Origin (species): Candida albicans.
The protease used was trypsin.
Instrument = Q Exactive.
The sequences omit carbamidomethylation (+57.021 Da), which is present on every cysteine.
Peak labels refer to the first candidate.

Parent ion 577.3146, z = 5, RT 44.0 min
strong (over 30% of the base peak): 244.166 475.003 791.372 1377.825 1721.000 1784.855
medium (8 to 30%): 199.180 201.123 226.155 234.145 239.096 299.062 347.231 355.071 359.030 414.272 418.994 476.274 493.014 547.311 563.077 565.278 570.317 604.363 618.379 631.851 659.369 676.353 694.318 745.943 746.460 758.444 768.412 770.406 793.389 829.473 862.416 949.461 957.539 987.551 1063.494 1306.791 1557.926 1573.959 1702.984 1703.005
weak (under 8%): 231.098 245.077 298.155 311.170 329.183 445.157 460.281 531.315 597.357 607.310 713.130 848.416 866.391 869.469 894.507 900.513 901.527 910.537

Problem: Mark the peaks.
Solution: internal LS 201.123, internal TE 231.098, y2 234.145, a3 244.166, internal DE 245.077, internal SAVA 329.183, y3 347.231, internal DEAE 445.157, y4 476.274, y5 547.311, b12^2 618.379, y6 676.353, y7 791.372, y8 862.416, b18-H2O^2 901.527, b18^2 910.537, y9 949.461, y10 1063.494, b13 1306.791, b14 1377.825, b16-H2O 1573.959, b17-H2O 1702.984, b17 1721.000

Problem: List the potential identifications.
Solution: LGTLVHKKTSAVAALTEVNSADEAELSK 99%

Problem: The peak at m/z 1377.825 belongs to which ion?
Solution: mz=1377.825; ion=b14; description=the first 14 residues (LGTLVHKKTSAVAA), charge 1+

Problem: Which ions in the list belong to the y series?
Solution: y2, y3, y4, y5, y6, y7, y8, y9 and y10.

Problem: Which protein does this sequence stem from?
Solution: Large ribosomal subunit protein eL8B (RPL8B, Q5ANA1), residues 187 to 214; it is shared, with other genes numbering 1.

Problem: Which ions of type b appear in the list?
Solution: b12, b13, b14, b17 and b18.